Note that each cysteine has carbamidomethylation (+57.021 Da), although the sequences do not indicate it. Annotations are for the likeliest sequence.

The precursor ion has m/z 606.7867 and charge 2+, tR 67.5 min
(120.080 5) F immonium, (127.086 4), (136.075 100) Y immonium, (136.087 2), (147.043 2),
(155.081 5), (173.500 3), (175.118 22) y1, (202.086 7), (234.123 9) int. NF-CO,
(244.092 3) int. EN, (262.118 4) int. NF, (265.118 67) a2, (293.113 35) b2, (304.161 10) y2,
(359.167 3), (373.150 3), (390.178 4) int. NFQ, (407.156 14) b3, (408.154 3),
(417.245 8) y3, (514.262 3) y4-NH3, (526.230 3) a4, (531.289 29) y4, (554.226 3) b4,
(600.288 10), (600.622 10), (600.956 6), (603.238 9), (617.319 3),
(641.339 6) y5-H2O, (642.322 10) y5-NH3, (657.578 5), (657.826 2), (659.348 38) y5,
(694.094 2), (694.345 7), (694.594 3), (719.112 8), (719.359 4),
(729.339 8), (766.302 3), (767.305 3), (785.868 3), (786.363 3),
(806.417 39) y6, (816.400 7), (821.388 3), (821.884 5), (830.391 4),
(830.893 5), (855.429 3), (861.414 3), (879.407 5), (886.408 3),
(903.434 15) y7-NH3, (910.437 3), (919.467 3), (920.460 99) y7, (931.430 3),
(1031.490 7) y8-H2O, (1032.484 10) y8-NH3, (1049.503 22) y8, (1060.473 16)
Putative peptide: YENFQNLER 0.99
Modifications: none | Cleavages seen: 8 of 8 | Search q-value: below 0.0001 | Order taken from the database: none

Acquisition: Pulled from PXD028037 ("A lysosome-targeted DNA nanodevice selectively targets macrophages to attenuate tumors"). The sample under study is from Mus musculus. The study asks why tumor-associated macrophages cross-present antigens poorly, linking this to hyperactive lysosomal cysteine protease activity, and tests a lysosome-targeted DNA nanodevice (E64-DNA) that inhibits these proteases in mouse tumor models. Proteomics compared whole-cell lysates of M1 and M2 bone marrow-derived macrophages and sorted M1-like and M2-like tumor-associated macrophages. For digestion, trypsin was used. Data were collected with HCD fragmentation on Orbitrap Fusion Lumos.